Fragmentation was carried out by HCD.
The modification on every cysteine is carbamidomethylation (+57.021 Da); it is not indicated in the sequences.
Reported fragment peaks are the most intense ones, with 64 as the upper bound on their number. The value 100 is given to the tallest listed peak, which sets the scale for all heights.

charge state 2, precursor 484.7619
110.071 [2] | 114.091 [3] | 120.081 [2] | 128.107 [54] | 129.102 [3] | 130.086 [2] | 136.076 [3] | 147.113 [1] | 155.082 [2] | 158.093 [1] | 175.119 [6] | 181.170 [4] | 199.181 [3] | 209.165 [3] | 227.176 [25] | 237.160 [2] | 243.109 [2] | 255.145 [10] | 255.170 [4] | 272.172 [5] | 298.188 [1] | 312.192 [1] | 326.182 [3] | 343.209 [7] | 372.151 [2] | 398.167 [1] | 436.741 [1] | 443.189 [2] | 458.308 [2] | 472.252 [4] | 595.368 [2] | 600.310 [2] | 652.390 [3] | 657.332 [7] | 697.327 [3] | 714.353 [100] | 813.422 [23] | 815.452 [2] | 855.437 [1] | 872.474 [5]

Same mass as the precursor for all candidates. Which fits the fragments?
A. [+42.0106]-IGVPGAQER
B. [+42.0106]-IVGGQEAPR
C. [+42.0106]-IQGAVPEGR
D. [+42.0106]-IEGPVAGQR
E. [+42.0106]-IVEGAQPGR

B = [+42.0106]-IVGGQEAPR. For the b and y ions, the match counts are 4 for A, 10 for B, 2 for C, 2 for D and 4 for E.

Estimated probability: 99%
Assigned peaks: 128.107 is a1, 158.093 is y1-NH3, 175.119 is y1, 227.176 is a2, 237.160 is b2-H2O, 243.109 is int(GGQ), 255.145 is y2-NH3, 255.170 is b2, 272.172 is y2, 312.192 is b3, 326.182 is y3-NH3, 343.209 is y3, 372.151 is int(GGQE), 472.252 is y4, 600.310 is y5, 657.332 is y6, 697.327 is y7-NH3, 714.353 is y7, 813.422 is y8